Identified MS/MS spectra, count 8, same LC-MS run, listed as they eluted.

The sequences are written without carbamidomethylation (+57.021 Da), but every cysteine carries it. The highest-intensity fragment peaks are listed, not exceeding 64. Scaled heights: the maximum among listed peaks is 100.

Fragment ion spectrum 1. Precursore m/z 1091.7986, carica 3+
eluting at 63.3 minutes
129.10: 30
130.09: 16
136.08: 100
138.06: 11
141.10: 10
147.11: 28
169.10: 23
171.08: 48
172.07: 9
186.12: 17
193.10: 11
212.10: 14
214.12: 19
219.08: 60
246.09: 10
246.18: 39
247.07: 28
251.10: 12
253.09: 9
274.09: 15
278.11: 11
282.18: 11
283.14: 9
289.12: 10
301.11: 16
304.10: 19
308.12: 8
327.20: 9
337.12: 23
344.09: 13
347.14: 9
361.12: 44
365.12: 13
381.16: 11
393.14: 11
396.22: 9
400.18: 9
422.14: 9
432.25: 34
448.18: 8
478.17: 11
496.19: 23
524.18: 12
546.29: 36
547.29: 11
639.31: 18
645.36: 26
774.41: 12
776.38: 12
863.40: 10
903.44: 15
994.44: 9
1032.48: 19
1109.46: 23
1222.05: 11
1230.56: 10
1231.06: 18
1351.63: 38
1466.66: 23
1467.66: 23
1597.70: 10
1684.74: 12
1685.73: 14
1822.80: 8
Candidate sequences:
#1 DMGGYSSNPAINQDHSMDGYVEEEVNGEVK via the M+2 peak	90%
Marked peaks:
m/z 129.10: y1-H2O
m/z 130.09: y1-NH3
m/z 136.08: immonium Y
m/z 141.10: int. PA-CO
m/z 147.11: y1
m/z 169.10: int. PA
m/z 172.07: int. NG
m/z 186.12: int. VN-CO
m/z 212.10: int. NP
m/z 214.12: int. VN
m/z 219.08: a2
m/z 246.09: int. MGG
m/z 246.18: y2
m/z 247.07: b2
m/z 251.10: int. YS
m/z 253.09: int. DH
m/z 278.11: int. GGY
m/z 282.18: int. PAI
m/z 283.14: int. NPA
m/z 289.12: int. SSN
m/z 301.11: int. NGE
m/z 304.10: b3
m/z 308.12: int. GYS
m/z 361.12: b4
m/z 396.22: int. NPAI
m/z 400.18: int. EVNG
m/z 432.25: y4
m/z 496.19: a5
m/z 524.18: b5
m/z 546.29: y5
m/z 639.31: int. PAINQD
m/z 645.36: y6
m/z 774.41: y7
m/z 903.44: y8
m/z 1032.48: y9
m/z 1222.05: y22-NH3++
m/z 1230.56: y22++
m/z 1231.06: y22++ M+1
m/z 1351.63: y12
m/z 1466.66: y13
m/z 1467.66: y13 M+1
m/z 1597.70: y14
m/z 1684.74: y15
m/z 1685.73: y15 M+1

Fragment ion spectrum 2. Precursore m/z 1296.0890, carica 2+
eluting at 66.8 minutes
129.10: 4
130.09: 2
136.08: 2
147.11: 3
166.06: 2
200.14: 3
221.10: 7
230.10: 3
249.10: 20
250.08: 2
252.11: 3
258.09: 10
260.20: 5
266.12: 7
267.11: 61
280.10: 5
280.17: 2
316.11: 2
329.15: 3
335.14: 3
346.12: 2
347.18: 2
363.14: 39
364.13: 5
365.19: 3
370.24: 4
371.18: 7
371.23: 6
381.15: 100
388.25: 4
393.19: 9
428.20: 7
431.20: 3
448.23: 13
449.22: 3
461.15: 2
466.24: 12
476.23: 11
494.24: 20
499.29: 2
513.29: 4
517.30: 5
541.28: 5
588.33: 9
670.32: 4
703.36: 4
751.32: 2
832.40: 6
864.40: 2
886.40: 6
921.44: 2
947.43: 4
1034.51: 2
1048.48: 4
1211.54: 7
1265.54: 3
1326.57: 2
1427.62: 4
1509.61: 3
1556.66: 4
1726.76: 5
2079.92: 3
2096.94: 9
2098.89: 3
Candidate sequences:
#1 EHNIPCLGIETDYTDEDAEQLK via the M+1 peak	99%
Marked peaks:
m/z 129.10: y1-H2O
m/z 130.09: y1-NH3
m/z 136.08: immonium Y
m/z 147.11: y1
m/z 230.10: int. PC-CO
m/z 249.10: b2-H2O
m/z 252.11: int. HN
m/z 258.09: int. PC
m/z 260.20: y2
m/z 267.11: b2
m/z 316.11: int. EDA
m/z 329.15: int. AEQ
m/z 363.14: b3-H2O
m/z 364.13: b3-NH3
m/z 365.19: int. HNI
m/z 370.24: y3-H2O
m/z 371.18: int. IPC
m/z 371.23: y3-NH3
m/z 381.15: b3
m/z 388.25: y3
m/z 428.20: int. PCLG
m/z 461.15: int. TDED
m/z 466.24: a4
m/z 476.23: b4-H2O
m/z 494.24: b4
m/z 499.29: y4-H2O
m/z 517.30: y4
m/z 541.28: int. PCLGI
m/z 588.33: y5
m/z 670.32: int. PCLGIE
m/z 703.36: y6
m/z 751.32: b6
m/z 832.40: y7
m/z 864.40: b7
m/z 947.43: y8
m/z 1034.51: b9
m/z 1048.48: y9
m/z 1211.54: y10
m/z 1326.57: y11
m/z 1427.62: y12
m/z 1556.66: y13
m/z 1726.76: y15
m/z 2079.92: y18-NH3
m/z 2096.94: y18

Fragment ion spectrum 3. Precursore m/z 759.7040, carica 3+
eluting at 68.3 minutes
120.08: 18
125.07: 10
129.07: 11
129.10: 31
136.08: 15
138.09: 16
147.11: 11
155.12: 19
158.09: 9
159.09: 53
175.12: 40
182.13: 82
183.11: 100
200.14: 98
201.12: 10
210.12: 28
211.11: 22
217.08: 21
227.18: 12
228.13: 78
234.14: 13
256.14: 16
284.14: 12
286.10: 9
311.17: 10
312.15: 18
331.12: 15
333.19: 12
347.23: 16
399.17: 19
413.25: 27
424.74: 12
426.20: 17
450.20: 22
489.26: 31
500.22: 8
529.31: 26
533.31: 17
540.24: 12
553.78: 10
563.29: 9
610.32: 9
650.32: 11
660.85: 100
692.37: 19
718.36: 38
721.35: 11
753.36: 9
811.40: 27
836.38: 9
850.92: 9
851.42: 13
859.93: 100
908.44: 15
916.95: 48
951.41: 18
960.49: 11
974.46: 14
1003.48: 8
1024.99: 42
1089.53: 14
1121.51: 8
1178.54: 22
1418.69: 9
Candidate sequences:
#1 QVTDNPWDTIEERYPVGTR via the M+1 peak	99%
Marked peaks:
m/z 136.08: immonium Y
m/z 158.09: y1-NH3
m/z 159.09: immonium W
m/z 175.12: y1
m/z 183.11: int. VT-H2O
m/z 200.14: a2
m/z 201.12: int. VT
m/z 210.12: b2-H2O
m/z 211.11: b2-NH3
m/z 217.08: int. TD
m/z 228.13: b2
m/z 256.14: int. PW-CO
m/z 284.14: int. PW
m/z 311.17: b3-H2O
m/z 312.15: b3-NH3
m/z 331.12: int. TDN
m/z 333.19: y3
m/z 399.17: int. PWD
m/z 424.74: y7++
m/z 426.20: b4-H2O
m/z 489.26: y8++
m/z 500.22: int. PWDT
m/z 529.31: y5
m/z 540.24: b5-H2O
m/z 553.78: y9++
m/z 610.32: y10++
m/z 660.85: y11++
m/z 692.37: y6
m/z 718.36: y12++
m/z 753.36: precursor-H2O+++
m/z 811.40: y13++
m/z 850.92: y14-H2O++
m/z 851.42: y14-NH3++
m/z 859.93: y14++
m/z 908.44: y15-NH3++
m/z 916.95: y15++
m/z 960.49: y8-NH3
m/z 974.46: y16++
m/z 1024.99: y17++
m/z 1089.53: y9-NH3
m/z 1418.69: y12-NH3

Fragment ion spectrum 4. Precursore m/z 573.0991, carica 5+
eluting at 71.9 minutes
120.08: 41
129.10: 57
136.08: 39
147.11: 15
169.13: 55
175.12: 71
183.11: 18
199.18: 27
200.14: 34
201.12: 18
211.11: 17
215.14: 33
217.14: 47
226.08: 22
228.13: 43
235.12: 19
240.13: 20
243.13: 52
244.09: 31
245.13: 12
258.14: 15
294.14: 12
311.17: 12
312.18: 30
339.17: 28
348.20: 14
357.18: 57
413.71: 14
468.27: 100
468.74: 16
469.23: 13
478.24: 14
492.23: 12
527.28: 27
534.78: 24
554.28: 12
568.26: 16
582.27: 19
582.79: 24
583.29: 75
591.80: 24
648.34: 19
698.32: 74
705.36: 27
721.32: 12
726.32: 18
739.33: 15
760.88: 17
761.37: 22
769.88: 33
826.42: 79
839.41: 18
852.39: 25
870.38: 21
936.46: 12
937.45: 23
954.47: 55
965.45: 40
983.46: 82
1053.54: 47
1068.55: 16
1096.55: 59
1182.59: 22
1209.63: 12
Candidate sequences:
#1 IMEAHSGLSGLIIENLEVQKDDGVHR via the M+1 peak	99%
Marked peaks:
m/z 175.12: y1
m/z 183.11: int. LS-H2O
m/z 200.14: int. NL-CO
m/z 201.12: int. LS
m/z 215.14: int. IE-CO
m/z 217.14: a2
m/z 226.08: int. EN-H2O
m/z 228.13: int. NL
m/z 240.13: int. SGL-H2O
m/z 243.13: int. IE
m/z 244.09: int. EN
m/z 245.13: b2
m/z 258.14: int. SGL
m/z 312.18: y2
m/z 339.17: int. IEN-H2O
m/z 357.18: int. IEN
m/z 413.71: y7++
m/z 468.27: y4
m/z 468.74: y8-H2O++
m/z 469.23: y8-NH3++
m/z 492.23: b10++
m/z 527.28: y9++
m/z 554.28: a5
m/z 582.27: b5
m/z 582.79: y10-H2O++
m/z 583.29: y5
m/z 591.80: y10++
m/z 648.34: y11++
m/z 698.32: y6
m/z 705.36: y12++
m/z 726.32: b7
m/z 760.88: y13-H2O++
m/z 761.37: y13-NH3++
m/z 769.88: y13++
m/z 826.42: y7
m/z 839.41: b8
m/z 936.46: y8-H2O
m/z 937.45: y8-NH3
m/z 954.47: y8
m/z 965.45: b10-H2O
m/z 983.46: b10
m/z 1053.54: y9
m/z 1068.55: a11
m/z 1096.55: b11
m/z 1182.59: y10
m/z 1209.63: b12

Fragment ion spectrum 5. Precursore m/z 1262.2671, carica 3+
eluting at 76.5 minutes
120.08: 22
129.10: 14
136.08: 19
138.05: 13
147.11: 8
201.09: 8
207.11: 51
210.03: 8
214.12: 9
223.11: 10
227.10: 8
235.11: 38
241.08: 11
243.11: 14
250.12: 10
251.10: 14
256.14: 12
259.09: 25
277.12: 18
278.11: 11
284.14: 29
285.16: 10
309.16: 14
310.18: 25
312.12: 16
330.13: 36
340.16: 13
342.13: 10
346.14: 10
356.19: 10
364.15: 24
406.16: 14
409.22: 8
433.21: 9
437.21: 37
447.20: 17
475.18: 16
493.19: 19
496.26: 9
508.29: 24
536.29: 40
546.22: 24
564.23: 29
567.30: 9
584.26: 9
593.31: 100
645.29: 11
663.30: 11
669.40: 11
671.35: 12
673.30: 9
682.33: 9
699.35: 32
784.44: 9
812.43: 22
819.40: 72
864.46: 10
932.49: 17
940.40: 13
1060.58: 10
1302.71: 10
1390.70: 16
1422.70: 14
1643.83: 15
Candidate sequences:
#1 SFEEAVNYPPNQVYIGNM[Oxidation]APEDLEKLPEPWYK via the M+1 peak	90%
Marked peaks:
m/z 120.08: immonium F
m/z 129.10: y1-H2O
m/z 136.08: immonium Y
m/z 147.11: y1
m/z 201.09: int. EA
m/z 207.11: a2
m/z 214.12: int. VN
m/z 227.10: int. PE
m/z 235.11: b2
m/z 241.08: int. EE-H2O
m/z 243.11: int. NQ
m/z 250.12: int. NY-CO
m/z 256.14: int. PW-CO
m/z 259.09: int. EE
m/z 277.12: int. FE
m/z 278.11: int. NY
m/z 284.14: int. PW
m/z 285.16: int. AVN
m/z 309.16: int. PPN
m/z 310.18: y2
m/z 312.12: int. EEA-H2O
m/z 330.13: int. EEA
m/z 340.16: int. PNQ
m/z 342.13: int. PED
m/z 346.14: b3-H2O
m/z 364.15: b3
m/z 406.16: int. FEE
m/z 437.21: int. PPNQ
m/z 447.20: int. PWY
m/z 475.18: b4-H2O
m/z 493.19: b4
m/z 496.26: y3
m/z 546.22: b5-H2O
m/z 564.23: b5
m/z 584.26: int. PEDLE
m/z 593.31: y4
m/z 645.29: b6-H2O
m/z 663.30: b6
m/z 673.30: int. PEPWY
m/z 699.35: int. PPNQVY
m/z 819.40: y6
m/z 932.49: y7
m/z 940.40: b8
m/z 1060.58: y8
m/z 1302.71: y10
m/z 1390.70: y24-CH4SO++
m/z 1422.70: y24++
m/z 1643.83: y13

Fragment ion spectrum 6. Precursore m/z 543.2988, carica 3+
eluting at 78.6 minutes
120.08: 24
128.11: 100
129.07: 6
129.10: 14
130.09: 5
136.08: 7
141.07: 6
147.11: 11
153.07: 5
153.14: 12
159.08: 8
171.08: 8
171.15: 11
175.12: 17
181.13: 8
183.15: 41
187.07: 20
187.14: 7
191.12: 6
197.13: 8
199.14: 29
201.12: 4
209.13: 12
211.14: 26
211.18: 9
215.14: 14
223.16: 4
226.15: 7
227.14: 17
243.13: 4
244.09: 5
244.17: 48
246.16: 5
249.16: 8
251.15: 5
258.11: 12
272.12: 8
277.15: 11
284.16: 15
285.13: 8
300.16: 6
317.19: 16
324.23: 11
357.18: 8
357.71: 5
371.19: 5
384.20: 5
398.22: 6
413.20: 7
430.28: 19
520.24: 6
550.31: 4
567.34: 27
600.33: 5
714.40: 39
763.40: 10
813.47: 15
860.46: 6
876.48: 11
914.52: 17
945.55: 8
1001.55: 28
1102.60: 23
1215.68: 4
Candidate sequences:
#1 [Acetyl]-IAGELTSTVFHIAAR	85%
Marked peaks:
m/z 120.08: immonium F
m/z 128.11: a1
m/z 129.07: int. AG
m/z 159.08: int. GE-CO
m/z 175.12: y1
m/z 187.07: int. GE
m/z 187.14: int. LT-CO
m/z 197.13: int. LT-H2O
m/z 199.14: a2
m/z 201.12: int. TV
m/z 209.13: b2-H2O
m/z 215.14: int. LT
m/z 223.16: int. HI-CO
m/z 227.14: b2
m/z 243.13: int. EL
m/z 246.16: y2
m/z 251.15: int. HI
m/z 258.11: int. AGE
m/z 284.16: b3
m/z 285.13: int. FH
m/z 300.16: int. GEL
m/z 317.19: y3
m/z 357.71: y6++
m/z 371.19: int. AGEL
m/z 384.20: int. VFH
m/z 398.22: int. FHI
m/z 413.20: b4
m/z 430.28: y4
m/z 550.31: y5-NH3
m/z 567.34: y5
m/z 714.40: y6
m/z 813.47: y7
m/z 914.52: y8
m/z 1001.55: y9
m/z 1102.60: y10
m/z 1215.68: y11

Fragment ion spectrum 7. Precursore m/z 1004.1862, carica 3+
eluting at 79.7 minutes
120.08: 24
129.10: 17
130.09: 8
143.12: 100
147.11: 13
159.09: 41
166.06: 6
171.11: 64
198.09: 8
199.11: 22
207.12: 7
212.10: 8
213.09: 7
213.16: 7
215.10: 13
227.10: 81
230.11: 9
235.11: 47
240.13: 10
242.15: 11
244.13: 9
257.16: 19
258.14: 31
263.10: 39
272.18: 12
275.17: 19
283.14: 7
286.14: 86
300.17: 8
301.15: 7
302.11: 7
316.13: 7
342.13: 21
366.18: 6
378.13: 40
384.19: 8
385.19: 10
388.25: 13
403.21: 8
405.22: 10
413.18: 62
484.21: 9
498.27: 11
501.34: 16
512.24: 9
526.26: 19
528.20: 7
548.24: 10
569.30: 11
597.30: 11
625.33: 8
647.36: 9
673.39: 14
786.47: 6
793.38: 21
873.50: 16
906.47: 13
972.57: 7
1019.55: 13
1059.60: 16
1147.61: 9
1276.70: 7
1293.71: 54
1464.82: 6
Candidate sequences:
#1 AVDFDPEWLAGTATAGIPHSVSLGDLLQK via the M+2 peak	90%
Marked peaks:
m/z 120.08: immonium F
m/z 129.10: y1-H2O
m/z 130.09: y1-NH3
m/z 143.12: a2
m/z 147.11: y1
m/z 159.09: immonium W
m/z 171.11: b2
m/z 199.11: int. PE-CO
m/z 212.10: int. AGT-H2O
m/z 213.09: int. DP
m/z 215.10: int. VD
m/z 227.10: int. PE
m/z 230.11: int. AGT
m/z 235.11: int. DF-CO
m/z 242.15: int. LQ
m/z 244.13: int. ATA
m/z 257.16: y2-H2O
m/z 258.14: a3
m/z 263.10: int. DF
m/z 275.17: y2
m/z 286.14: b3
m/z 300.17: y5-NH3++
m/z 301.15: int. AGTA
m/z 316.13: int. EW
m/z 342.13: int. DPE
m/z 378.13: int. DFD
m/z 388.25: y3
m/z 413.18: int. PEW
m/z 501.34: y4
m/z 526.26: int. PEWL
m/z 548.24: b5
m/z 597.30: int. PEWLA
m/z 647.36: y12++
m/z 673.39: y6
m/z 786.47: y7
m/z 873.50: y8
m/z 972.57: y9
m/z 1059.60: y10
m/z 1276.70: y12-NH3
m/z 1293.71: y12

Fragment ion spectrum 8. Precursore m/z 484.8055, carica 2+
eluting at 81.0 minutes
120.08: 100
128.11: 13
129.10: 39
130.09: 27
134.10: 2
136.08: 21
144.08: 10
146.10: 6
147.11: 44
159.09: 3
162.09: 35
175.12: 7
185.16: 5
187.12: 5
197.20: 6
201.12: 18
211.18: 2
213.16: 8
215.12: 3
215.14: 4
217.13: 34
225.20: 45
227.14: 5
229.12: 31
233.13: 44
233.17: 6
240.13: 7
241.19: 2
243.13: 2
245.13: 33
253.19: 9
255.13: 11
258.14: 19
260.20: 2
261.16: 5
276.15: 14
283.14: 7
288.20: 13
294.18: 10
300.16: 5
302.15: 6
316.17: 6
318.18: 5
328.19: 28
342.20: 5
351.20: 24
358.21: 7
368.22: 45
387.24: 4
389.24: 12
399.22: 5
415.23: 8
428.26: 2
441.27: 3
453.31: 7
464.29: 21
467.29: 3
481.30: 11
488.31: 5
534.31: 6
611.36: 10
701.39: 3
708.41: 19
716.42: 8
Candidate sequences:
#1 [Delta:H(2)C(2)]-ILDIVIEK	90%
Marked peaks:
m/z 129.10: y1-H2O
m/z 130.09: y1-NH3
m/z 147.11: y1
m/z 225.20: a2
m/z 253.19: b2
m/z 258.14: y2-H2O
m/z 276.15: y2
m/z 328.19: int. DIV
m/z 342.20: int. LDI
m/z 368.22: b3
m/z 389.24: y3
m/z 441.27: int. LDIV
m/z 453.31: a4
m/z 481.30: b4
m/z 488.31: y4
m/z 716.42: y6

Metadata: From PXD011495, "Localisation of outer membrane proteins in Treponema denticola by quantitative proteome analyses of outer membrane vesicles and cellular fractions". Sample species: Treponema denticola ATCC 35405. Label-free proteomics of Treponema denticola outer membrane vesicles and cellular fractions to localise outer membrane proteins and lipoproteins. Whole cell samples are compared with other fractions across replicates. Experimental condition: strain: ATCC 35405. Protein digestion was performed with trypsin. MS instrument: Q Exactive.